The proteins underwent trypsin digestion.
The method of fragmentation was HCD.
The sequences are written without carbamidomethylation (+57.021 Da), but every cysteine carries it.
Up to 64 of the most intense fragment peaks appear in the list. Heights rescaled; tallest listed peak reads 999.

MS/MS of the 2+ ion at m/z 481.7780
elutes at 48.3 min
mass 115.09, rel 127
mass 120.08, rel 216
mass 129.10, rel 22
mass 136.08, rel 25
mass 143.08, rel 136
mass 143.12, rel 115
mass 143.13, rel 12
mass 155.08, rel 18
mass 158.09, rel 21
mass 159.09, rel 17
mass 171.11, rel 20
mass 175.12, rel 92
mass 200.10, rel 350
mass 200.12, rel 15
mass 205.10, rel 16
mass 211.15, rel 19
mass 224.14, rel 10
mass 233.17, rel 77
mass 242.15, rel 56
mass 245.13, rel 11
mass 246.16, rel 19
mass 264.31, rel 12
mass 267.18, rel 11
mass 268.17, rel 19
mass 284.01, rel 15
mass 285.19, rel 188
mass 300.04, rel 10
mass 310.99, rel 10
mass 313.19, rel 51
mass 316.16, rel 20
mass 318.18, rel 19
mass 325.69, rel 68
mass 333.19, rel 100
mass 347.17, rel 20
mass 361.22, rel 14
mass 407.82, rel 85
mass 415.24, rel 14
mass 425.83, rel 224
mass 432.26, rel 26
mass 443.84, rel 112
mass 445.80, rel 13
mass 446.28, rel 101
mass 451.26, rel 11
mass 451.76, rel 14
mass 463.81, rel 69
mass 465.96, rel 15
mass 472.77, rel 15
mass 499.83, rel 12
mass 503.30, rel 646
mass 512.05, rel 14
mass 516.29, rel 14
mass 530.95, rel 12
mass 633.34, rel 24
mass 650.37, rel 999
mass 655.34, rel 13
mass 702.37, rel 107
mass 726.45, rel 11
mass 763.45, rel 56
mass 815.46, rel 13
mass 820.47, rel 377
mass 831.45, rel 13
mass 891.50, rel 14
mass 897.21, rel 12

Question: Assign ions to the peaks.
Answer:
115.09 a(2)
120.08 Imm-F
143.08 b(2)
143.12 internal GL-28
158.09 y(1)-17
171.11 internal GL
175.12 y(1)
200.10 b(3)
205.10 internal FG
242.15 internal AGL
246.16 y(2)
285.19 a(4)
313.19 b(4)
316.16 y(3)-17
318.18 internal GLF
325.69 y(6)^2
333.19 y(3)
446.28 y(4)
472.77 parent-18^2
503.30 y(5)
633.34 y(6)-17
650.37 y(6)
763.45 y(7)
820.47 y(8)

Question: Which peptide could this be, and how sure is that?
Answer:
1. AAGLFGLSAR - 0.99